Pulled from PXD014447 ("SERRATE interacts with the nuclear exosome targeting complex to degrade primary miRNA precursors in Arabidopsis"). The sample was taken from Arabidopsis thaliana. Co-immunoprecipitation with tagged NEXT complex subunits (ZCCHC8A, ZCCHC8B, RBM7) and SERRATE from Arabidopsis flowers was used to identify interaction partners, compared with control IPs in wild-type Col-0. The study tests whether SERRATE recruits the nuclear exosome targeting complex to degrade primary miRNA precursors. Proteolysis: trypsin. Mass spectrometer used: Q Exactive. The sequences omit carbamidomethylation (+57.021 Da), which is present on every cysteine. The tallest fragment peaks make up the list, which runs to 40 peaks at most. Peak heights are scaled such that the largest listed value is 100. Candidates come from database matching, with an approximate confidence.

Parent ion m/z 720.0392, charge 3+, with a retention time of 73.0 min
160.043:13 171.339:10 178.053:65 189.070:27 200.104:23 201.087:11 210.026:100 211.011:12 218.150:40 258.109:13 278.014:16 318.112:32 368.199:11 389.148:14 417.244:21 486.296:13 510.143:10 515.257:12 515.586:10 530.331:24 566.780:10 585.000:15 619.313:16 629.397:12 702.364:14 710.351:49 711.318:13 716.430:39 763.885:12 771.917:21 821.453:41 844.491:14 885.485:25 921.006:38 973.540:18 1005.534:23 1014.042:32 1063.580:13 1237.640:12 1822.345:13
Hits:
  MGEAQVNRTQQAQSVIAQAK 0.99
PTMs: none; Explained intensity: 50%; Backbone bonds with an ion: 12 of 19; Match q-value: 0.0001; Observed mass: 2157.096 Da
Ion assignments: y_2 218.150, y_4 417.244, y_5 530.331, y_6 629.397, y_7 716.430, y_8 844.491, y_14²⁺ 771.917, y_15²⁺ 821.453, y_16²⁺ 885.485, y_17²⁺ 921.006, y_19²⁺ 1014.042, b_2 189.070, b_3 318.112, b_4 389.148, y_19-NH3²⁺ 1005.534, internal-AQ 200.104, internal-EA 201.087, internal-GEA 258.109